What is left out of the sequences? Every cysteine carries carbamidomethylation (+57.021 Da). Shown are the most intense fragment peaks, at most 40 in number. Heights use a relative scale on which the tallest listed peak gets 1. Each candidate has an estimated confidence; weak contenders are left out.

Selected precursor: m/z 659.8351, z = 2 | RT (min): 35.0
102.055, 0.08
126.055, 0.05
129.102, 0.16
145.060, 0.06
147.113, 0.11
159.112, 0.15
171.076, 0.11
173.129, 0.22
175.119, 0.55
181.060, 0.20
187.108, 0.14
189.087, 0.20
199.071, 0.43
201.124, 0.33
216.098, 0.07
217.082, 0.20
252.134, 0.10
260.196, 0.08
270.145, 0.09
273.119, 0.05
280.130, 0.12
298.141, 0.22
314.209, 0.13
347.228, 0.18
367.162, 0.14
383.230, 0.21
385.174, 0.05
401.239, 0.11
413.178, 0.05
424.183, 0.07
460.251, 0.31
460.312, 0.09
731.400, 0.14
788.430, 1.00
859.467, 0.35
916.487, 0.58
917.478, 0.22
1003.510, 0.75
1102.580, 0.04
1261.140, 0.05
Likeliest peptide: ESVSGAGASIGLDR (confidence 0.99)
Mods: none | Calculated mass: 1317.6525 Da | Error: +2.4 ppm | Matched intensity: 72% | Cleavages seen: 8 of 13 | From protein: Histidine--tRNA ligase (hisS, S5ZN09) | Residues: 316-329
Fragment matches: 175.119 y1, 460.251 y4, 731.400 y7, 788.430 y8, 859.467 y9, 916.487 y10, 1003.510 y11, 1102.580 y12, 217.082 b2, 273.119 y2-NH3, 199.071 b2-H2O, 298.141 b3-H2O, 385.174 b4-H2O, 102.055 a1, 189.087 a2, 145.060 int SG, 159.112 int SV-CO, 173.129 int SI-CO, 187.108 int SV, 201.124 int SI, 216.098 int SGA

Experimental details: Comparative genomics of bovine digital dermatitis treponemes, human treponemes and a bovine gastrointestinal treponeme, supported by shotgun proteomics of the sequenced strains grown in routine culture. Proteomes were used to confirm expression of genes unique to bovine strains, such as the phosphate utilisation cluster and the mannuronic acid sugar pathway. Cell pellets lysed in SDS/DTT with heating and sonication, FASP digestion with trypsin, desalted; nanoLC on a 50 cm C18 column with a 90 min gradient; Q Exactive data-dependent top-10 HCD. Sample details: organism: Treponema pedis; material: cell pellet. Protease used: trypsin. Run on Q Exactive.